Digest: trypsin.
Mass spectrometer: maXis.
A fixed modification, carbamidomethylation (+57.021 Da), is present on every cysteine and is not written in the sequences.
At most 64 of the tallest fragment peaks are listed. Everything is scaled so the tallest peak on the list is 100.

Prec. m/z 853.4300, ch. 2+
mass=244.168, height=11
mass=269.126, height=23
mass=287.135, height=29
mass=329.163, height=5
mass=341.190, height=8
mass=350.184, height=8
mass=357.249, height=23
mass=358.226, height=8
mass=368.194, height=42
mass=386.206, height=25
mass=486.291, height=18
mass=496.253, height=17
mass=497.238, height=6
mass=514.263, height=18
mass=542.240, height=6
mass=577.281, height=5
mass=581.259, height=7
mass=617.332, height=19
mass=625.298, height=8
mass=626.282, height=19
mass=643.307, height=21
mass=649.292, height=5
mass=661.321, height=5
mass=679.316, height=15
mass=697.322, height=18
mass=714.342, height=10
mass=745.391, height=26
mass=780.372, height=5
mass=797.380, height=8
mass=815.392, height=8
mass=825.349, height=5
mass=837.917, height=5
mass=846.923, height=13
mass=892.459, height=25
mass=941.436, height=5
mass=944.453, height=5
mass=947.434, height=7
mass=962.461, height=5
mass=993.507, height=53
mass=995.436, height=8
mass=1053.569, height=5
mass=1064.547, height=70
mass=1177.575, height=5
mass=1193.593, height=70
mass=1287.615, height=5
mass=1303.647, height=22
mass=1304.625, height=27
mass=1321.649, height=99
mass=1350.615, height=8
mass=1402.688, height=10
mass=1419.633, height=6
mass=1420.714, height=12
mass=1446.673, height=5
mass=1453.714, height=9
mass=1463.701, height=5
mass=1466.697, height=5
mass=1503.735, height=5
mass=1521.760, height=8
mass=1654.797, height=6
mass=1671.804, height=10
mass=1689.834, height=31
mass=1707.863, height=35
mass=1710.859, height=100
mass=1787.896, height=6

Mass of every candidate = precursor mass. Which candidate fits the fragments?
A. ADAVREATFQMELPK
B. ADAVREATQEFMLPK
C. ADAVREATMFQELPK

Which one? A, ADAVREATFQMELPK. Matched b and y fragment ions: 10 for A, 7 for B and 8 for C.

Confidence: 99%
What each peak is:
244.168  y(2)
357.249  y(3)
486.291  y(4)
496.253  b(5)-NH3
617.332  y(5)
625.298  b(6)-NH3
745.391  y(6)
780.372  b(14)++
797.380  b(8)-NH3
892.459  y(7)
944.453  b(9)-NH3
993.507  y(8)
1064.547  y(9)
1193.593  y(10)